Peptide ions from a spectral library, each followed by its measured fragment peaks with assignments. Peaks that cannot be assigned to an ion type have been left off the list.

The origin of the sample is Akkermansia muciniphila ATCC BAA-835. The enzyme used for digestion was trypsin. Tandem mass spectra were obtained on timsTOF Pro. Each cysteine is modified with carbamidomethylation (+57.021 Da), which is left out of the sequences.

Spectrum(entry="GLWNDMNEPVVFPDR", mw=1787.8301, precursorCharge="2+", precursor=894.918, msms=[(387.199, 74, "y3"), (471.234, 5, "b4"), (534.264, 100, "y4"), (568.249, 6, "b5-H2O"), (586.262, 14, "b5"), (633.328, 19, "y5"), (700.267, 8, "b6-NH3"), (717.304, 6, "b6"), (829.449, 39, "y7"), (943.348, 4, "b8-NH3"), (944.348, 4, "b8-NH3+i"), (958.490, 6, "y8"), (960.389, 14, "b8"), (1072.538, 6, "y9"), (1156.523, 3, "b10"), (1203.578, 5, "y10"), (1255.576, 10, "b11"), (1618.714, 13, "y13"), (1788.834, 83, "prec")])
Confidence: confident